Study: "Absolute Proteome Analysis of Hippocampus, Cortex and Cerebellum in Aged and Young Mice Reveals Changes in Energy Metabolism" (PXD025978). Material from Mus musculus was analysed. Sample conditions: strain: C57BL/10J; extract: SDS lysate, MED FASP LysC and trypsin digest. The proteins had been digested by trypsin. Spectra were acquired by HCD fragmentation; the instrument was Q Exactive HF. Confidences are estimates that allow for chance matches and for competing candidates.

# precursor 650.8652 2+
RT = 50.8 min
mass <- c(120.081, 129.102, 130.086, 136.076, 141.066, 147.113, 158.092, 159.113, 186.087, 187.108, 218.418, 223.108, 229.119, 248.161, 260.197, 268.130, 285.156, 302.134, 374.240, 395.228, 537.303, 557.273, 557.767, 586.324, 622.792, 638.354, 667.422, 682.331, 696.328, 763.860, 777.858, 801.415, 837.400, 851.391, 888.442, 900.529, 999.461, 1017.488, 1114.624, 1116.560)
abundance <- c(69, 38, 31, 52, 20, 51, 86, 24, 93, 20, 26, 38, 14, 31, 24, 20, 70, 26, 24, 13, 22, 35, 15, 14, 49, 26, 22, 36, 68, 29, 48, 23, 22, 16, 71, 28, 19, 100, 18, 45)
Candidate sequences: {"SVDVGLQGLREK": "high, 90%"}
Chemical formula: C55H97N17O19 | Monoisotopic mass: 1299.7147 Da | Error: +0.9 ppm | Cleavages seen: 4 of 11 | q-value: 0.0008 | From protein: SEC14 domain and spectrin repeat-containing protein 1 (Sestd1, Q80UK0) | Species: Mus musculus | Observed mass: 1299.716 Da
Annotated peaks:
129.10,y1-H2O
130.09,y1-NH3
147.11,y1
159.11,a2
187.11,b2
302.13,b3
900.53,y8
1114.62,y10
Likely co-fragmented peptide: NAVESYTYNIK/2 at m/z 651.32, with b2 186.09, y2 260.20, b3 285.16, y3 374.24, y4 537.30, y5 638.35, y6 801.42, y7 888.44, y8 1017.49, y9 1116.56